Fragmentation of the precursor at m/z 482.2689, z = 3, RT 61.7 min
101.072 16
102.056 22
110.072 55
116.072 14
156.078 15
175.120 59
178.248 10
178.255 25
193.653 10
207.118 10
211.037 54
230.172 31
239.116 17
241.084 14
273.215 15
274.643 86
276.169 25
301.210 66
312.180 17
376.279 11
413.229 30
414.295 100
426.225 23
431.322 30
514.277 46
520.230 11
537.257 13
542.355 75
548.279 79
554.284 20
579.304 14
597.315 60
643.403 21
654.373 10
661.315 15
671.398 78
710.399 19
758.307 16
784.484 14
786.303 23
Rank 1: [+229.1629]-AIQELM[+15.9949]THTR
Confidence in the match: very high
PTMs: a TMT 6/10/11-plex tag on the N-terminus and oxidation on M6
Formula: C58[13C]4H106N17[15N]O19S
Precursor error: +9.8 ppm
Matched intensity: 62%
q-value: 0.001
Protein's organism: Desulfitobacterium hafniense
Annotated peaks: 175.120 -> y(1); 276.169 -> y(2); 413.229 -> y(3); 207.118 -> y(3)^2+; 514.277 -> y(4); 661.315 -> y(5); 301.210 -> b(1); 414.295 -> b(2); 542.355 -> b(3); 671.398 -> b(4); 784.484 -> b(5); 597.315 -> y(5)-CH4SO; 710.399 -> y(6)-CH4SO; 654.373 -> b(4)-NH3; 273.215 -> a(1); 643.403 -> a(4); 239.116 -> internal-TH; 101.072 -> immonium Q; 102.056 -> immonium E; 110.072 -> immonium H; 230.172 -> intact tag

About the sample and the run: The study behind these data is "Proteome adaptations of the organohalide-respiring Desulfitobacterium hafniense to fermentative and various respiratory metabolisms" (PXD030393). Sample species: Desulfitobacterium hafniense DCB-2. Sample details: strain: DCB-2; material: cells; extract: OFF-Gel peptide fraction; fraction: 10. Digestion was done with trypsin. How were the spectra acquired? On Orbitrap Fusion Lumos, using HCD.